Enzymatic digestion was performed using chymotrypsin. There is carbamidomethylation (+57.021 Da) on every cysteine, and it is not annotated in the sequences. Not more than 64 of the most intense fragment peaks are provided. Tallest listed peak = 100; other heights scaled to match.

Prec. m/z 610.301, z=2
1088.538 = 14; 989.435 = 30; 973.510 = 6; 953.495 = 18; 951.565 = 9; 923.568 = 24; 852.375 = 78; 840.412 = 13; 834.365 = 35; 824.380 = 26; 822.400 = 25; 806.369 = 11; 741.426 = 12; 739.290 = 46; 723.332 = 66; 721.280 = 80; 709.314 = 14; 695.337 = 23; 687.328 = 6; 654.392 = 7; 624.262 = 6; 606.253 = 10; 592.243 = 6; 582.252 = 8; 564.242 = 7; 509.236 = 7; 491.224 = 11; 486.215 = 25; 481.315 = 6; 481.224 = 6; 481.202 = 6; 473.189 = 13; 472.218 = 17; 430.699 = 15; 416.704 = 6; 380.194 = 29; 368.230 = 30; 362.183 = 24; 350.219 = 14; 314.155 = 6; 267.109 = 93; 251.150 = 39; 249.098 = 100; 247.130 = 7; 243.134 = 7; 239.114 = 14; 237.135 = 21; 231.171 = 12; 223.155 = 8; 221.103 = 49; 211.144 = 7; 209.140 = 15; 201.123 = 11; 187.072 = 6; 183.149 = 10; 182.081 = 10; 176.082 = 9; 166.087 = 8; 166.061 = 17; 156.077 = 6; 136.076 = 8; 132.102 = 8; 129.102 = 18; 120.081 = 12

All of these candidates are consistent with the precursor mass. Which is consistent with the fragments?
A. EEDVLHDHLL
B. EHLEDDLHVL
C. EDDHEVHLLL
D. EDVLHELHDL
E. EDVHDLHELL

Answer: B

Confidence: high, 99%
What each peak is: 249.098 -> b2-H2O; 267.109 -> b2; 721.280 -> b6-H2O; 852.375 -> b7; 739.290 -> b6; 251.150 -> HL internal; 834.365 -> b7-H2O; 989.435 -> b8; 368.230 -> y3; 380.194 -> b3; 824.380 -> a7; 822.400 -> y7-H2O; 486.215 -> b8-H2O²⁺; 362.183 -> b3-H2O; 237.135 -> HV internal; 953.495 -> y8; 209.140 -> HV-CO internal; 239.114 -> a2; 350.219 -> y3-H2O; 840.412 -> y7; 473.189 -> LEDD internal; 231.171 -> y2; 491.224 -> b4-H2O; 606.253 -> b5-H2O; 132.102 -> y1; 223.155 -> HL-CO internal; 509.236 -> b4; 243.134 -> LE internal; 624.262 -> b5; 481.202 -> DDLH internal; 481.315 -> y4